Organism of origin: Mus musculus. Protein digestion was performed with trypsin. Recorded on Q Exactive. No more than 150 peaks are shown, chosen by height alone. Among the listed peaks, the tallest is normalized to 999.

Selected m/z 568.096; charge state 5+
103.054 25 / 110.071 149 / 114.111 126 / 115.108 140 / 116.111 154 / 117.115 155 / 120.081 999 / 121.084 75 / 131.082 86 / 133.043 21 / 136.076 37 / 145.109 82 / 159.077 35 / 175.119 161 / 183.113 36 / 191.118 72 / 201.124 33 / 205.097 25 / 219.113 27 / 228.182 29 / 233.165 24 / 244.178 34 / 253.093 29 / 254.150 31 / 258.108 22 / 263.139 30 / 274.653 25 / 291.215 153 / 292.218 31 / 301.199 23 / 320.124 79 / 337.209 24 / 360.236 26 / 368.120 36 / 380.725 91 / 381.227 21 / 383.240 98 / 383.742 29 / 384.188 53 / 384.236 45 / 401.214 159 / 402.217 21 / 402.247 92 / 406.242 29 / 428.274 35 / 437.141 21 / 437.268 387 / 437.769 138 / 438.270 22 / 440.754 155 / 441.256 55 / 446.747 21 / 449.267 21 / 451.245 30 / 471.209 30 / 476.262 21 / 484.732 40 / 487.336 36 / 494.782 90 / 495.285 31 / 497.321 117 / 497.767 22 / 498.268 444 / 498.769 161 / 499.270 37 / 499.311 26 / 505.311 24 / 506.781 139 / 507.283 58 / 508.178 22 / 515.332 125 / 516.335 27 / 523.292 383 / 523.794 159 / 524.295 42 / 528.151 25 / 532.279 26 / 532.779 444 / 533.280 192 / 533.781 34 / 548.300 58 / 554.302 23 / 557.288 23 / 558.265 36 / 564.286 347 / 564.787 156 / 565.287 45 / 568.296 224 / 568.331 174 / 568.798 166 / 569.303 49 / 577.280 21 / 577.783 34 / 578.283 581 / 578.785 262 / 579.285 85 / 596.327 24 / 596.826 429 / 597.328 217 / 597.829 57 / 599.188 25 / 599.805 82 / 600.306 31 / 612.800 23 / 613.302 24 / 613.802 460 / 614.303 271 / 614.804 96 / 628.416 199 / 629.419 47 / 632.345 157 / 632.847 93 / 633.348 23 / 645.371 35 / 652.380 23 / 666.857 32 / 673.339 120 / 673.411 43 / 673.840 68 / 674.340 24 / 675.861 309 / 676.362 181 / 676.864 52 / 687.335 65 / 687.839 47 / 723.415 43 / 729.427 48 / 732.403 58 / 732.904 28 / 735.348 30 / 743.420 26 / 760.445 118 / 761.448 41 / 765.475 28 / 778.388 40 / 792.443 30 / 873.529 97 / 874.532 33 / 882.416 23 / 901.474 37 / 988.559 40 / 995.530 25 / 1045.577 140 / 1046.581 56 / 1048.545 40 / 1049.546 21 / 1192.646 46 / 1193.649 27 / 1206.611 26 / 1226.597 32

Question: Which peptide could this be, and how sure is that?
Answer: [+144.1021]-VASILHDDC[+57.0215]AFLSAFGDLSK[+144.1021]PER
P(correct): 99%

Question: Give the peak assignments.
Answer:
175.12  y1
401.21  y3
673.41  y4
337.21  y4(2+)
760.45  y5
380.73  y5(2+)
254.15  y5(3+)
873.53  y6
437.27  y6(2+)
988.56  y7
494.78  y7(2+)
1045.58  y8
523.29  y8(2+)
1192.65  y9
596.83  y9(2+)
632.35  y10(2+)
675.86  y11(2+)
732.40  y12(2+)
244.18  b1
402.25  b3
515.33  b4
628.42  b5
765.48  b6
383.24  b6(2+)
440.75  b7(2+)
995.53  b8
498.27  b8(2+)
578.28  b9(2+)
1226.60  b10
613.80  b10(2+)
687.34  b11(2+)
384.19  y3-NH3
743.42  y5-NH3
666.86  y11-H2O(2+)
384.24  b3-H2O
497.32  b4-H2O
778.39  b13-H2O(2+)
487.34  a4
131.08  internal-AS-CO
159.08  internal-AS
183.11  internal-SI-H2O
191.12  internal-AF-CO
201.12  internal-SI
205.10  internal-FG
219.11  internal-AF
253.09  internal-HD
320.12  internal-FGD
360.24  internal-SK[+144.1021]
368.12  internal-HDD
528.15  internal-HDDC[+57.0215]
110.07  imm. H
120.08  imm. F
133.04  imm. C(cam)
145.11  intact tag
114.11  reporter
115.11  reporter
116.11  reporter
117.12  reporter
121.08  imm. F 13C
381.23  y5(2+) 13C
383.74  b6(2+) 13C
402.22  y3 13C
437.77  y6(2+) 13C
438.27  y6(2+) 13C2
441.26  b7(2+) 13C
495.29  y7(2+) 13C
498.77  b8(2+) 13C
499.27  b8(2+) 13C2
516.34  b4 13C
523.79  y8(2+) 13C
524.30  y8(2+) 13C2
578.79  b9(2+) 13C
579.29  b9(2+) 13C2
597.33  y9(2+) 13C
597.83  y9(2+) 13C2
614.30  b10(2+) 13C
614.80  b10(2+) 13C2
629.42  b5 13C
632.85  y10(2+) 13C
633.35  y10(2+) 13C2
676.36  y11(2+) 13C
676.86  y11(2+) 13C2
687.84  b11(2+) 13C
732.90  y12(2+) 13C
761.45  y5 13C
874.53  y6 13C
1046.58  y8 13C
1193.65  y9 13C

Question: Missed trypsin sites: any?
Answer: Missed cleavages: none.